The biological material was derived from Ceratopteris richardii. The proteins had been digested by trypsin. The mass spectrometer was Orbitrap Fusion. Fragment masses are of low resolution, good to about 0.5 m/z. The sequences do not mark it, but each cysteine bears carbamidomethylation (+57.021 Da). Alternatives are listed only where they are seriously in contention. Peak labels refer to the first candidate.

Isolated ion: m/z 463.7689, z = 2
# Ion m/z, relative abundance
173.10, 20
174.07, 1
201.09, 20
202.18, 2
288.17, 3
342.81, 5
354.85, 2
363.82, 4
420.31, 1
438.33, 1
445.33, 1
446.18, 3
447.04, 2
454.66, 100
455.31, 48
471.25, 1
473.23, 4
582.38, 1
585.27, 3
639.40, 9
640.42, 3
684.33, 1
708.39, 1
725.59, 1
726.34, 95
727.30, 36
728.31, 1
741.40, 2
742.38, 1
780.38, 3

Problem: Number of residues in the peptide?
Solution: 9 residues in total.

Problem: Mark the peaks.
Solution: 454.66 p-H2O^2; 726.34 y7; 727.30 y7 13C; 173.10 a2; 201.09 b2; 639.40 y6; 473.23 b5; 363.82 y7^2; 780.38 b8; 288.17 b3; 640.42 y6 13C

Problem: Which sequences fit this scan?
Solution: {"SLSGQPPIK": "99%"}

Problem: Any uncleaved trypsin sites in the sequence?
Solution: It has none.

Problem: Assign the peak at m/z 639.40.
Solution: The annotation at m/z 639.40 is y6, which stands for the last 6 residues (GQPPIK), charge 1+.